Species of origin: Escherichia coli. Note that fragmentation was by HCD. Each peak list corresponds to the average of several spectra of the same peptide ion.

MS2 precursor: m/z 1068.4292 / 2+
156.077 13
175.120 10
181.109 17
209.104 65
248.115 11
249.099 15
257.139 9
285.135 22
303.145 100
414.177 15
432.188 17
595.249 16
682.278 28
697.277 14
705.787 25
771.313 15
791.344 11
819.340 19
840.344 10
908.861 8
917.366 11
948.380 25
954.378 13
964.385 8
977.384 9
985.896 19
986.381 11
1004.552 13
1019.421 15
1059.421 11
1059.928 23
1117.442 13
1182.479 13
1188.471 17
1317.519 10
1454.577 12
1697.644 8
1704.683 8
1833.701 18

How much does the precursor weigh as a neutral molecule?
Taking the proton mass 1.00728 off the m/z and then multiplying by 2 gives 2134.844 Da.

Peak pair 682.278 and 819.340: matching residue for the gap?
The spacing of 137.062 matches histidine (H), whose residue mass is 137.059.

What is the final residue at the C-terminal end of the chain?
Residue: phenylalanine (F).

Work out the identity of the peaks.
303.145 = y_2+ | 209.104 = b_2+ | 682.278 = b_6+ | 948.380 = b_8+ | 705.787 = b_12++ | 1059.928 = precursor-NH3++ | 285.135 = y_2-H2O+ | 819.340 = b_7+ | 985.896 = b_16++ | 1833.701 = b_15+ | 181.109 = a_2+ | 1188.471 = y_9+ | 432.188 = y_3+ | 595.249 = y_4+ | 414.177 = y_3-H2O+ | 771.313 = b_13++ | 1019.421 = b_9+ | 697.277 = b_12-NH3++ | 954.378 = y_7+ | 1117.442 = y_8+ | 1182.479 = b_10+ | 1454.577 = y_11+ | 1059.421 = precursor-H2O++ | 986.381 = b_16++ isotope | 791.344 = a_7+ | 917.366 = b_15++ | 1317.519 = y_10+ | 840.344 = y_6+ | 977.384 = b_16-NH3++ | 908.861 = b_15-NH3++ | 1704.683 = b_14+ | 1697.644 = y_13+ | 964.385 = y_15++

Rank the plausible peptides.
* HATENEHEAYNNMYEHF | 0.99

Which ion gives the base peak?
The peak at m/z 303.145 is assigned to y_2+, which represents the last 2 residues (HF), charge 1+.

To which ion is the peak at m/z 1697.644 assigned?
The ion y_13+ gives the peak at m/z 1697.644; it corresponds to the last 13 residues (NEHEAYNNMYEHF), charge 1+.

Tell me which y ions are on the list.
y2, y3, y4, y6, y7, y8, y9, y10, y11, y13 and y15.

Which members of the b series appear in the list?
b2, b6, b7, b8, b9, b10, b12, b13, b14, b15 and b16.